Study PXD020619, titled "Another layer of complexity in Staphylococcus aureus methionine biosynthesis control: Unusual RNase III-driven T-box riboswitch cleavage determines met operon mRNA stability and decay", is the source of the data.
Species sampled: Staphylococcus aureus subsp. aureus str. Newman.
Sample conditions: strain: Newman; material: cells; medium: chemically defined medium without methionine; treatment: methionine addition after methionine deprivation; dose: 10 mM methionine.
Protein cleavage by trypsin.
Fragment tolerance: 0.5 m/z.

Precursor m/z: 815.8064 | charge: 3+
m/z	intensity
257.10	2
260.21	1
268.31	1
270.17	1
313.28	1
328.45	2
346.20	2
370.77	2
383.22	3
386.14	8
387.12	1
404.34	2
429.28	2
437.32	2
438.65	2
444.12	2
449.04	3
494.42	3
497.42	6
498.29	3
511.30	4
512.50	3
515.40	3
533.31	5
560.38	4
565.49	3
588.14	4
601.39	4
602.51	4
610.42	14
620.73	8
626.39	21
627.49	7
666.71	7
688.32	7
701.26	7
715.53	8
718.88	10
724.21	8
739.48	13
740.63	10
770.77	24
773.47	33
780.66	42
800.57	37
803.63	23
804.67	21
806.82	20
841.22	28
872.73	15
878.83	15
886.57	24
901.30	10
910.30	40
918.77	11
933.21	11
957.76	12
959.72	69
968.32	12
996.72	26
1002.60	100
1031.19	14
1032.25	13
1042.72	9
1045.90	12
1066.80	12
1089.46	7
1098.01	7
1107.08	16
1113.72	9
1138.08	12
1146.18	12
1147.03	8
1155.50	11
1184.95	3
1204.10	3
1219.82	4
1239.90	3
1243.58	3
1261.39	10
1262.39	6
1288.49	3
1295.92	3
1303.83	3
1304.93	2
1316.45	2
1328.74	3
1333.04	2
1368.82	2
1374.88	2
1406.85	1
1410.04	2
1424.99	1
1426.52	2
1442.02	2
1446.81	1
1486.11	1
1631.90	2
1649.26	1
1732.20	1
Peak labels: 383.22 y3 +DIK[Label:13C(6)15N(2)]; 511.30 y4 +Q; 610.42 y5 +V; 773.47 y6 +Y; 886.57 y7 +L; 1113.72 y9 +NL; 878.83 y15^2; 1155.50 y20^2; 1219.82 b11; 1446.81 b13 +LN; 724.21 b13^2; 780.66 b14^2 +L; 918.77 b16^2 +LY; 968.32 b17^2 +V; 601.39 b11-H2O^2; 1146.18 b20^2 or y20-H2O^2
Interpretation: K[Label:13C(6)15N(2)]VININSNISQLNLLYVQDIK[Label:13C(6)15N(2)]
Conf.: high
Share of listed intensity explained: 21%
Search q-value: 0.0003
Taxon: Staphylococcus aureus
Observed mass: 2444.397 Da